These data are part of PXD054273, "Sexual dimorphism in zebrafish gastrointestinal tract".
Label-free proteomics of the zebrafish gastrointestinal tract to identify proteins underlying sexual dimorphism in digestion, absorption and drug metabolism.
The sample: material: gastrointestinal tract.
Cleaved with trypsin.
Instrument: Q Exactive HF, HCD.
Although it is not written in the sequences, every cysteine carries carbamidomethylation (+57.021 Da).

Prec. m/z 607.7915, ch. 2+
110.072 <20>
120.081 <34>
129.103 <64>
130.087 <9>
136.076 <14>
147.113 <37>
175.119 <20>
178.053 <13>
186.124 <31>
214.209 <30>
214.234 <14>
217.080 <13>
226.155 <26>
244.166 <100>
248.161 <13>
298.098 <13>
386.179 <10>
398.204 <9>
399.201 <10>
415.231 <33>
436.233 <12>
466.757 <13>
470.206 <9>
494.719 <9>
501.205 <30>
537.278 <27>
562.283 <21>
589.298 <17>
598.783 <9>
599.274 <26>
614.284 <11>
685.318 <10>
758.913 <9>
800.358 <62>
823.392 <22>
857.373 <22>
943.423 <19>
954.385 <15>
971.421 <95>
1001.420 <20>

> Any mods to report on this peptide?
The answer is no.

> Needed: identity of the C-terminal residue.
Lysine (K).

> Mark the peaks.
147.113: y1 +K; 244.166: y2 +P; 415.231: y4 +GN; 386.179: b3 +RND; 501.205: b4 +D; 614.284: b5 +I; 685.318: b6 +A; 800.358: b7 +D; 857.373: b8 +G; 971.421: b9 +N; 129.103: y1-H2O; 130.087: y1-NH3; 226.155: y2-H2O; 398.204: y4-NH3; 954.385: b9-NH3; 943.423: a9; 598.783: precursor-H2O(2+); 599.274: precursor-NH3(2+)

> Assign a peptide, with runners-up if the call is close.
RNDDIADGNPK
Confidence: 99%